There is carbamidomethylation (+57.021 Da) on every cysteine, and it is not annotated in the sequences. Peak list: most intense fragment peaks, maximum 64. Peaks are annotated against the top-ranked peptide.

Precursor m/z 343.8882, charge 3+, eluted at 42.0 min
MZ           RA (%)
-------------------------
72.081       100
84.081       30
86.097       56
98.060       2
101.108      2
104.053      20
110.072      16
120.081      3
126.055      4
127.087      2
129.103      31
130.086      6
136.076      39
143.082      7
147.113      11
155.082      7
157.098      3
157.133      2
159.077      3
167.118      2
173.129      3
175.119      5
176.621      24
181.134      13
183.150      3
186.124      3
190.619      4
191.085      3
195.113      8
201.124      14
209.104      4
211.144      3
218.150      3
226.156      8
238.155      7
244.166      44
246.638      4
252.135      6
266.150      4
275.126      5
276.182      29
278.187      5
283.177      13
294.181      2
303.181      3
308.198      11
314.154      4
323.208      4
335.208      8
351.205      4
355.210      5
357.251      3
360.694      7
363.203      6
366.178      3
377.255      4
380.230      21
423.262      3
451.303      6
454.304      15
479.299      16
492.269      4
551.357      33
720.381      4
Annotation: Imm-V = 72.081; Imm-K-NH3 = 84.081; Imm-L/I = 86.097; a1 = 101.108; int(GP-CO) = 127.087; y1-H2O = 129.103; y1-NH3 = 130.086; y1 = 147.113; int(GP) = 155.082; int(PP-CO) = 167.118; int(PL-CO) = 183.150; b2 = 186.124; b4²⁺ = 190.619; int(PP) = 195.113; int(PL) = 211.144; y2-H2O = 226.156; y2 = 244.166; int(GPP) = 252.135; b3-NH3 = 266.150; y5²⁺ = 276.182; b3 = 283.177; int(PPV) = 294.181; int(PPL) = 308.198; int(GPPV) = 351.205; y3 = 357.251; b4-NH3 = 363.203; b4 = 380.230; a5 = 451.303; y4 = 454.304; b5 = 479.299; y5 = 551.357
Peptide matches:
  KGPPVPPLPK (firm, 99%)
Matched intensity: 67%
Cleavages seen: 8 of 9
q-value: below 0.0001
Residues whose order the peaks leave open: K1-G2

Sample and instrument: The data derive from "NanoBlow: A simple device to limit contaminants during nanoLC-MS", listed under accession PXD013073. Species of origin: Mus musculus. The study tests a simple gas-curtain device (NanoBlow) that keeps contaminant ions out of the mass spectrometer inlet during nanoLC-MS. A mouse brain tryptic digest was injected repeatedly at two peptide loads to follow contaminant build-up and peptide identifications over many injections. Conditions of this sample: material: brain tryptic digest; dose: 100 ng peptide injected. Proteins were subjected to digestion with trypsin. Instrument: Q Exactive; fragmentation: HCD.